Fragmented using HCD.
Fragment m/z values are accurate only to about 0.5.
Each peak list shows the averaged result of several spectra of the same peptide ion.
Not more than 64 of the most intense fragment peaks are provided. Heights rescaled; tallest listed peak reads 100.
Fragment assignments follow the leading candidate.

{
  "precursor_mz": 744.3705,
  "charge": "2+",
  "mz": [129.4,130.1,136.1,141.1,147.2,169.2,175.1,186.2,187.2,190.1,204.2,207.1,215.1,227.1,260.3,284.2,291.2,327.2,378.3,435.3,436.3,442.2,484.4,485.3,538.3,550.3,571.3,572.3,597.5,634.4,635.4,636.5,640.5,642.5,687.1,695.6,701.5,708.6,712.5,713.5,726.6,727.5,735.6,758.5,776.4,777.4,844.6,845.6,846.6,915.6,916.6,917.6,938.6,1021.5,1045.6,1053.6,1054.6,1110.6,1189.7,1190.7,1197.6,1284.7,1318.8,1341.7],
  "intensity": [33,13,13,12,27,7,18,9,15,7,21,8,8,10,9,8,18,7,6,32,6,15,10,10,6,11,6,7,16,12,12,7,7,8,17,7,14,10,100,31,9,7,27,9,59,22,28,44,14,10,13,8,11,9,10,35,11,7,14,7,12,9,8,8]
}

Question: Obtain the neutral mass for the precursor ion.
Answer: M = (m/z − 1.00728) × 2 = 1486.726 Da.

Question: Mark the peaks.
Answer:
- 147.2: y1
- 204.2: y2
- 291.2: y3
- 378.3: y4
- 435.3: y5
- 550.3: y6
- 776.4: y8
- 687.1: y13++
- 215.1: b2
- 484.4: b4
- 597.5: b5
- 712.5: b6
- 938.6: b8
- 1053.6: b9
- 1110.6: b10
- 1197.6: b11
- 1284.7: b12
- 1341.7: b13
- 130.1: y1-NH3
- 186.2: y2-H2O
- 758.5: y8-H2O
- 695.6: b6-NH3
- 187.2: a2 or y2-NH3
- 735.6: p-H2O++
- 436.3: y5 isotope
- 713.5: b6 isotope
- 777.4: y8 isotope
- 1054.6: b9 isotope

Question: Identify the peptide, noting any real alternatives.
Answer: DVIRLDPEDGSSGK, probability 99%

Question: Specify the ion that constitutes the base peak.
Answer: The peak at m/z 712.5 is the ion b6, which here means the first 6 residues (DVIRLD), charge 1+.

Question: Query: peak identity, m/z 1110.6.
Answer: The ion b10 accounts for m/z 1110.6: the first 10 residues (DVIRLDPEDG), charge 1+.